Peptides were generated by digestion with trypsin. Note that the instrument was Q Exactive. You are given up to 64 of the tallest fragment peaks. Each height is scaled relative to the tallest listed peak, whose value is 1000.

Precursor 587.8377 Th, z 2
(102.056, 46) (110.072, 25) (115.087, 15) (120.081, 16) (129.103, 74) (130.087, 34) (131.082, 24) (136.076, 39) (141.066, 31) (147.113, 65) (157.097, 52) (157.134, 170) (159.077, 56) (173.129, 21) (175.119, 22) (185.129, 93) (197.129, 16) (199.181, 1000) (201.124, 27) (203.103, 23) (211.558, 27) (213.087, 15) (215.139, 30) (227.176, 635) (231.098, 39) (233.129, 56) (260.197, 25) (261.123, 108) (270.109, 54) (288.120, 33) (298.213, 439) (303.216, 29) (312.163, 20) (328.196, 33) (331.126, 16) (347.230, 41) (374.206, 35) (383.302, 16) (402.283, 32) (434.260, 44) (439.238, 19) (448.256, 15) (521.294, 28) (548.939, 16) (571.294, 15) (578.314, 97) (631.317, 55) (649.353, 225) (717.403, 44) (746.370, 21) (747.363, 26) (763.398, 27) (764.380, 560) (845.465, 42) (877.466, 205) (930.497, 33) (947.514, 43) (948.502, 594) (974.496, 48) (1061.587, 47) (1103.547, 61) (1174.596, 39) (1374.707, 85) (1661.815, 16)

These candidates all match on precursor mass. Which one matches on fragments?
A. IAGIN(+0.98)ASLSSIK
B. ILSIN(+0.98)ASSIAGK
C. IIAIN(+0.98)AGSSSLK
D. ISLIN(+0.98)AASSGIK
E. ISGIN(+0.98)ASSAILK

C.

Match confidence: very high
Fragment matches: 147.113 [y1]; 260.197 [y2]; 347.230 [y3]; 434.260 [y4]; 521.294 [y5]; 578.314 [y6]; 649.353 [y7]; 764.380 [y8]; 877.466 [y9]; 439.238 [y9^2]; 948.502 [y10]; 1061.587 [y11]; 227.176 [b2]; 298.213 [b3]; 129.103 [y1-H2O]; 130.087 [y1-NH3]; 746.370 [y8-H2O]; 930.497 [y10-H2O]; 199.181 [a2]; 157.134 [int IA-CO]; 173.129 [int SL-CO]; 185.129 [int IA]; 201.124 [int SL]; 331.126 [int N(+0.98)AGS]